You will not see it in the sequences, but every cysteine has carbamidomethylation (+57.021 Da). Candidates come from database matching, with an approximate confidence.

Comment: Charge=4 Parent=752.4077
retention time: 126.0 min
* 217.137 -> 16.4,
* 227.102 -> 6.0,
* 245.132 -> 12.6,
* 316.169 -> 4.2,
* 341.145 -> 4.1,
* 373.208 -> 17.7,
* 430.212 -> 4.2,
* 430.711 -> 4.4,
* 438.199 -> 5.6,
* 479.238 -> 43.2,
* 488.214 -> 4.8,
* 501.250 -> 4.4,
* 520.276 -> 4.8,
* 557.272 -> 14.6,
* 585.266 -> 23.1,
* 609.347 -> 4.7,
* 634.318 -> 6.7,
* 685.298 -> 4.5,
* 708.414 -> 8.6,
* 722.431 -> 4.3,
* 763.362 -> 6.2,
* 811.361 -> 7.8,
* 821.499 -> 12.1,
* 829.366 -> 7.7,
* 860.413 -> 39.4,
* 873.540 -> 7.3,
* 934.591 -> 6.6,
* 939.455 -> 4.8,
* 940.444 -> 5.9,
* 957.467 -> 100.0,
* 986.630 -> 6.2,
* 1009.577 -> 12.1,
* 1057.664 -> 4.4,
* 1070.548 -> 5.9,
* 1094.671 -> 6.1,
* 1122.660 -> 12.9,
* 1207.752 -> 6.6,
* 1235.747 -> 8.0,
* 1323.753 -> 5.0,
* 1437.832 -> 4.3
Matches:
  LMANANSLSTLVNRPALGILPPENFPEK (confidence 90%)
Chemical formula: C134H220N36O40S
Calculated mass: 3005.6008 Da
Mass error: +0.3 ppm
Explained intensity: 70%
Species: Dicentrarchus labrax
Precursor neutral mass: 3005.602 Da
Fragment ions:
217.137	a2
227.102	internal-PE
245.132	b2
316.169	b3
341.145	internal-PEN
373.208	y3
430.212	b4
430.711	y7++
438.199	internal-PPEN
479.238	y8++
488.214	internal-PENF
501.250	b5
520.276	y4
585.266	internal-PPENF
634.318	y5
685.298	b7-NH3
763.362	y6
860.413	y7
939.455	y8-H2O
940.444	y8-NH3
957.467	y8
1070.548	y9

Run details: Source organism: Dicentrarchus labrax. Sample details: material: liver; time: 85 days of feeding. Digested with trypsin. Instrument: Q Exactive.